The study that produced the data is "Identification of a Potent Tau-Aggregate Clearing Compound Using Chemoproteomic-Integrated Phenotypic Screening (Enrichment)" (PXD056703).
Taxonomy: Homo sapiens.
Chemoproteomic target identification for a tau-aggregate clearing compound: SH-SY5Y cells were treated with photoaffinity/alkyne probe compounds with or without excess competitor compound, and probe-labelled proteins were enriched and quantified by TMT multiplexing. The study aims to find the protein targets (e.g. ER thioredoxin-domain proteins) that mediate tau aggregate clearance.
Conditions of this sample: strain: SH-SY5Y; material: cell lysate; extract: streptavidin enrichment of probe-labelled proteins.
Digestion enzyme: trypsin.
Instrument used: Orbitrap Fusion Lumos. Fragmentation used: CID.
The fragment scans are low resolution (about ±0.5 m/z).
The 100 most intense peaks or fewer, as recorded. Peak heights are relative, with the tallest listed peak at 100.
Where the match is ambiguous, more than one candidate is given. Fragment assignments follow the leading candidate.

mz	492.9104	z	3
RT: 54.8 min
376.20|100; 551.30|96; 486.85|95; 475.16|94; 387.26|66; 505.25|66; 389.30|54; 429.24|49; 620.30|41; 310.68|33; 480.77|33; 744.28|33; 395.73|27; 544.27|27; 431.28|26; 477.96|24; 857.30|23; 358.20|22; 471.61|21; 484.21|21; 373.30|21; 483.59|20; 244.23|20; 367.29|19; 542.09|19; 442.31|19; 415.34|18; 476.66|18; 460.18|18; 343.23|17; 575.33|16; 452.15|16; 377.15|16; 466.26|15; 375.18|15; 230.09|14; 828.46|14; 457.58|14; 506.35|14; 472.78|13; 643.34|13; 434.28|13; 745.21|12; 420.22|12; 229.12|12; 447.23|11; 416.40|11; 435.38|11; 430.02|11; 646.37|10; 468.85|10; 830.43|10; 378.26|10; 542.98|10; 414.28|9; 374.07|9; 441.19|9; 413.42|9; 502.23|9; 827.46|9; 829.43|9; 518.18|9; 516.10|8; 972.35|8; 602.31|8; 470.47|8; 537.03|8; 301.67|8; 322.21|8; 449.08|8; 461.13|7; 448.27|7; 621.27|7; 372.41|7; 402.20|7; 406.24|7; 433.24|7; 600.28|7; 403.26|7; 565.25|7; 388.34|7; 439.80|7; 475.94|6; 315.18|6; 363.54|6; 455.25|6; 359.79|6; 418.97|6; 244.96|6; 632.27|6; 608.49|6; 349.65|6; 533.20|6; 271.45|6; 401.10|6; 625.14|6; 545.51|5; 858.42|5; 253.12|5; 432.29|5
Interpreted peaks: 376.20 y(1) +K(tmt) | 505.25 y(2) +E | 253.12 y(2)++ | 620.30 y(3) +D | 310.68 y(3)++ | 367.29 y(4)++ +L | 744.28 b(6) | 857.30 b(7) +L | 429.24 b(7)++ | 972.35 b(8) +D | 551.30 b(9)++ +E | 358.20 y(1)-H2O | 602.31 y(3)-H2O | 377.15 y(1) 13C | 506.35 y(2) 13C | 621.27 y(3) 13C | 745.21 b(6) 13C | 858.42 b(7) 13C
Hits:
- DQHSFELDEK(tmt), probability 0.98
PTMs: a TMT 6/10/11-plex tag on K10 | Chemical formula: C61[13C]4H98N15[15N]O23 | Mass error: -0.1 ppm | Bonds covered: 4 of 9 | Source protein: Atlastin-3 (ATL3, Q6DD88) | Protein positions: 35-44 | Measured neutral mass: 1475.709 Da | Order not shown by the fragments: D1-E6